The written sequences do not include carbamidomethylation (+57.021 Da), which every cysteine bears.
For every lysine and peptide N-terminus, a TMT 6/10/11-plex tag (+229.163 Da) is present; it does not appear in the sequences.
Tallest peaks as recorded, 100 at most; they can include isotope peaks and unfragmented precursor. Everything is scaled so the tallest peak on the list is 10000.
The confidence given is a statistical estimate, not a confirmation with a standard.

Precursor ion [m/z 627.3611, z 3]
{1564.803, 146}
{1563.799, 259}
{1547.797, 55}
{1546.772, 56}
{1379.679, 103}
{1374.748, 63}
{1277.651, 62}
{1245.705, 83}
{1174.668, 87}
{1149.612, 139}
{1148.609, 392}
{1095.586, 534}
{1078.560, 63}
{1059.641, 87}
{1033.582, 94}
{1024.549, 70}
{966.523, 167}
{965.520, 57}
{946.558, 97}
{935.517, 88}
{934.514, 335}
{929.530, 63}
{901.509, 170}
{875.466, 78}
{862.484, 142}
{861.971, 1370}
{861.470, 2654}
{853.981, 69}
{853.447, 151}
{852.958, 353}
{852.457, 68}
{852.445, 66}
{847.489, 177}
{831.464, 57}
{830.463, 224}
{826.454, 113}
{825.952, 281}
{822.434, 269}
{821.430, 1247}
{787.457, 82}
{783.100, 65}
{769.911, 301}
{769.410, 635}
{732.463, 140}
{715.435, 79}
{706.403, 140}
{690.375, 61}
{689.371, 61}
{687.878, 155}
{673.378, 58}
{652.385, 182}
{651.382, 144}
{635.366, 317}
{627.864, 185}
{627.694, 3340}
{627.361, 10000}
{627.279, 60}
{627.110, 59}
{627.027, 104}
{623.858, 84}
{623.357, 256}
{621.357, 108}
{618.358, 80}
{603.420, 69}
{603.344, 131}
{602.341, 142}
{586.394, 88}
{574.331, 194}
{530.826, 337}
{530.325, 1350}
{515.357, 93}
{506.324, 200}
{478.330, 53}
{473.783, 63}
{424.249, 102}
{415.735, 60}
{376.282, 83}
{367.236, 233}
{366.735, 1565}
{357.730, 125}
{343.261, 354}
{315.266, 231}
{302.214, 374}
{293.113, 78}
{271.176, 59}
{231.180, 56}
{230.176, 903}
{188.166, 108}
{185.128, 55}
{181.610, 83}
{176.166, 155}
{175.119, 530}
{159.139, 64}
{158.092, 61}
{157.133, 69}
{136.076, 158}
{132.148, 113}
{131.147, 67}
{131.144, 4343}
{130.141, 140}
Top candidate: LYEADLVDEAKR [99%]
Mods: only the fixed ones | Elemental formula: C78[13C]8H140N18[15N]2O26 | Monoisotopic mass: 1879.0457 Da | Intensity explained: 75% | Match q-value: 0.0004 | Protein: Phosphoglycerate kinase (pgk, Q8XD03) | Protein positions: 233-244 | Neutral mass: 1879.061 Da
Labelled peaks: 175.12 y1+, 603.42 y3+, 302.21 y3++, 732.46 y4+, 366.74 y4++, 847.49 y5+, 424.25 y5++, 946.56 y6+, 473.78 y6++, 1059.64 y7+, 530.33 y7++, 1174.67 y8+, 1245.71 y9+, 623.36 y9++, 1374.75 y10+, 687.88 y10++, 769.41 y11++, 343.26 b1+, 506.32 b2+, 635.37 b3+, 706.40 b4+, 821.43 b5+, 934.51 b6+, 1033.58 b7+, 1148.61 b8+, 1277.65 b9+, 158.09 y1-NH3+, 515.36 y2-NH3+, 586.39 y3-NH3+, 715.44 y4-NH3+, 357.73 y4-H2O++, 830.46 y5-NH3+, 415.74 y5-NH3++, 929.53 y6-NH3+, 315.27 a1+, 478.33 a2+, 621.36 precursor-H2O+++, 627.36 precursor+++, 293.11 int. YE, 673.38 int. DEAK, 136.08 imm. Y, 130.14 reporter, 131.14 reporter, 131.15 reporter, 132.15 reporter 13C, 367.24 y4++ 13C, 530.83 y7++ 13C, 623.86 y9++ 13C, 627.69 precursor+++ 13C, 769.91 y11++ 13C, 822.43 b5+ 13C, 831.46 y5-NH3+ 13C, 935.52 b6+ 13C, 1149.61 b8+ 13C

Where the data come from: Sample from Escherichia coli. Recorded for this sample: strain: DH5-alpha; material: cell lysate digest; medium: LB broth. The digesting enzyme was trypsin. Spectra from Orbitrap Fusion, fragmentation method HCD.